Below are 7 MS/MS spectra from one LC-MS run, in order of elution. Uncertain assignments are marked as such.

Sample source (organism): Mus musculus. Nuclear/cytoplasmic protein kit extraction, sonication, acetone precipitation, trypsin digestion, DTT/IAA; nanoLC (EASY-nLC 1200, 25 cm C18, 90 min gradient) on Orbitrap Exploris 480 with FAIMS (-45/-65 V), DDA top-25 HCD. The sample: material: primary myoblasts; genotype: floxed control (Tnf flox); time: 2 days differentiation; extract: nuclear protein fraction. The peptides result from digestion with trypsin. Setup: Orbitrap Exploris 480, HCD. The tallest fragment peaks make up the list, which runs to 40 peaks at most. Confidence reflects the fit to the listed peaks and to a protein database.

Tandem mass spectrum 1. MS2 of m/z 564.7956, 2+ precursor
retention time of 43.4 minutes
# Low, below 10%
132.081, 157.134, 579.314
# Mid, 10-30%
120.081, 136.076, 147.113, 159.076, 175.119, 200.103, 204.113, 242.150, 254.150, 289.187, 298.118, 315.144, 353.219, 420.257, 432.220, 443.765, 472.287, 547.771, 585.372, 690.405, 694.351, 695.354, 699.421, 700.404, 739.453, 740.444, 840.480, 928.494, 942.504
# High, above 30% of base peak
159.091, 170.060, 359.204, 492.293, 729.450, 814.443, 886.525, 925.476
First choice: WQNN(deam)LLPSR
Match probability: 0.50
Other candidates: WQN(deam)NLLPSR 0.45
The peaks do not settle the modification site.
Observed mass: 1127.577 Da
Assigned peaks (top candidate): {"159.091": "imm W", "175.119": "y(1)", "298.118": "b(2)-NH3", "315.144": "b(2)", "359.204": "y(3)", "472.287": "y(4)", "585.372": "y(5)", "700.404": "y(6)", "814.443": "y(7)", "925.476": "y(8)-NH3", "942.504": "y(8)"}

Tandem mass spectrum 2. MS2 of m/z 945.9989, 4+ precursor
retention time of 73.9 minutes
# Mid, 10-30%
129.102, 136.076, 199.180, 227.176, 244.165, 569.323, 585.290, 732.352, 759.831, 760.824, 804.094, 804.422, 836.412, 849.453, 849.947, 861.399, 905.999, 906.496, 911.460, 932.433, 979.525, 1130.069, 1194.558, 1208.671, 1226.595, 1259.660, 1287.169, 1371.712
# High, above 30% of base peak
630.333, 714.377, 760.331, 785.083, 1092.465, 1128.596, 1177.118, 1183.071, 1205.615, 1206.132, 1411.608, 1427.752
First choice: LITKPQNLNDAYGPPSNFLEIDVSNPQTVGVGR(me)GR
Match probability: 0.30
Other candidates: none close
Observed mass: 3779.966 Da
Assigned peaks: {"136.076": "imm Y", "199.180": "a(2)", "227.176": "b(2)", "569.323": "b(10)²⁺", "785.083": "y(22)³⁺", "804.094": "y(23)³⁺", "804.422": "y(23)³⁺ 13C", "849.453": "y(16)²⁺", "849.947": "y(16)²⁺ 13C", "905.999": "y(17)²⁺", "906.496": "y(17)²⁺ 13C", "979.525": "y(18)²⁺", "1128.596": "y(21)²⁺", "1177.118": "y(22)²⁺", "1205.615": "y(23)²⁺", "1208.671": "b(11)", "1287.169": "y(24)²⁺", "1371.712": "b(12)"}

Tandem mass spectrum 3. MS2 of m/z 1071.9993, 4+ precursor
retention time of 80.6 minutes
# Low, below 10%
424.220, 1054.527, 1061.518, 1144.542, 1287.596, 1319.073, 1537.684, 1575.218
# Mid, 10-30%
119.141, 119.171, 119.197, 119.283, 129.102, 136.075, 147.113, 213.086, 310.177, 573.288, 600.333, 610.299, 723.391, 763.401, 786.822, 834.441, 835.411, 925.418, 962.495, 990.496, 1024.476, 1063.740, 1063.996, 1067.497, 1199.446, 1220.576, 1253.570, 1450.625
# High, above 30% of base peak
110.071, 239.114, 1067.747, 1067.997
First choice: HTWSN(deam)NLAVLEC(cam)LQDVREPENEISSDC(cam)NHLLWNYK
Match probability: 0.45
Other candidates: HTWSNN(deam)LAVLEC(cam)LQDVREPENEISSDC(cam)NHLLWNYK 0.40
The peaks do not settle the modification site.
Observed mass: 4283.968 Da
Assigned peaks (top candidate): {"110.071": "imm H", "129.102": "y(1)-H2O", "136.075": "imm Y", "147.113": "y(1)", "239.114": "b(2)", "310.177": "y(2)", "424.220": "y(3)", "610.299": "y(4)", "723.391": "y(5)", "925.418": "b(8)", "1024.476": "b(9)", "1067.497": "parent-H2O⁴⁺", "1067.747": "parent-NH3⁴⁺", "1067.997": "parent-NH3⁴⁺ 13C", "1144.542": "y(28)³⁺", "1287.596": "y(32)³⁺"}

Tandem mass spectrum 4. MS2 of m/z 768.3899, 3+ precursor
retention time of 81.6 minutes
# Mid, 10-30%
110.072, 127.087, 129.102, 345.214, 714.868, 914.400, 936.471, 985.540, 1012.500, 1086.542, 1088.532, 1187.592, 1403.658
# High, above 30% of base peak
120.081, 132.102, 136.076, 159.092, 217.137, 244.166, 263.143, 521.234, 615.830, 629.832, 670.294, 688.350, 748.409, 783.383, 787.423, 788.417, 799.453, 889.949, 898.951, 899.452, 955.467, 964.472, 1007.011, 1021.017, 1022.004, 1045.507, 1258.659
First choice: KLIDSLEWMDDGLVN(deam)DITPK
Match probability: 0.85
Other candidates: none close
Cleavages seen: 8 of 19; Observed mass: 2302.148 Da
Assigned peaks: {"129.102": "y(1)-H2O", "159.092": "imm W", "244.166": "y(2)", "345.214": "y(3)", "688.350": "y(6)", "787.423": "y(7)", "799.453": "b(7)", "985.540": "b(8)", "1187.592": "y(11)", "1403.658": "b(12)"}

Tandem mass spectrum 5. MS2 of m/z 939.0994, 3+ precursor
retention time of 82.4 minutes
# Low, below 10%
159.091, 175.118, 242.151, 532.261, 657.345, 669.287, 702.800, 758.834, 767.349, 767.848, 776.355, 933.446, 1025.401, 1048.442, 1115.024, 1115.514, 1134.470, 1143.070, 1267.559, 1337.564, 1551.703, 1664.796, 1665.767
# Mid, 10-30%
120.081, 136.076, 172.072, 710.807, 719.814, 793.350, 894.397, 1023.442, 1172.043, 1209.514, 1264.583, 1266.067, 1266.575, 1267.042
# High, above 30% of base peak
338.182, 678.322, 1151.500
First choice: unassigned
Observed mass: 2814.276 Da

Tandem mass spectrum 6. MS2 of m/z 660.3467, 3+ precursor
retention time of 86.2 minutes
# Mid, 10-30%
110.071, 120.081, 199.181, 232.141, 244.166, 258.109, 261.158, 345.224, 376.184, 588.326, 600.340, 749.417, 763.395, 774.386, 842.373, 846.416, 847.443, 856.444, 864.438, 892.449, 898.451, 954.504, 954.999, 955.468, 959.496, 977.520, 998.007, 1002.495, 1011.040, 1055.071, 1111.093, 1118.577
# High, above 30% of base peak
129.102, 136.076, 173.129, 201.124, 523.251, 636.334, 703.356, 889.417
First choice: EALGHWLGLLN(deam)ADGWIGR
Match probability: 0.90
Other candidates: none close
Cleavages seen: 8 of 17; Observed mass: 1978.018 Da
Assigned peaks: {"110.071": "imm H", "232.141": "y(2)", "345.224": "y(3)", "588.326": "y(5)", "703.356": "y(6)", "774.386": "y(7)", "864.438": "b(8)", "889.417": "y(8)", "977.520": "b(9)", "1002.495": "y(9)"}

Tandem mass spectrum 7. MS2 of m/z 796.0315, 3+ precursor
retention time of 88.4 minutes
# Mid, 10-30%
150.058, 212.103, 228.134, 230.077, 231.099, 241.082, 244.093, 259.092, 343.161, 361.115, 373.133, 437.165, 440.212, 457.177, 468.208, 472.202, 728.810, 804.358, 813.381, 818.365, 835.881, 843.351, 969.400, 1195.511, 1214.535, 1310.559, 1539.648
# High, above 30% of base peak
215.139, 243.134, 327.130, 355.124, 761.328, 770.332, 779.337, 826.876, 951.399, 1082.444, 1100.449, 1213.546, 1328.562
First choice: EENLSMHQMLDQTLLELNN(-nh3)M
Match probability: 0.35
Other candidates: EENLSMHQMLDQTLLELN(-nh3)NM 0.35
The peaks do not settle the modification site.
Observed mass: 2385.073 Da
Assigned peaks (top candidate): {"150.058": "y(1)", "215.139": "TL internal", "228.134": "NL internal", "231.099": "a(2)", "241.082": "b(2)-H2O", "243.134": "LE internal", "244.093": "EN internal", "259.092": "b(2)", "355.124": "b(3)-H2O", "361.115": "y(3)", "373.133": "b(3)", "457.177": "y(4)-NH3", "468.208": "b(4)-H2O", "728.810": "b(12)²⁺", "770.332": "b(13)-H2O²⁺", "779.337": "b(13)²⁺", "826.876": "b(14)-H2O²⁺", "835.881": "b(14)²⁺", "951.399": "b(8)-H2O", "969.400": "b(8)", "1082.444": "b(9)-H2O", "1100.449": "b(9)", "1195.511": "b(10)-H2O", "1213.546": "b(10)", "1310.559": "b(11)-H2O", "1328.562": "b(11)", "1539.648": "b(13)-H2O"}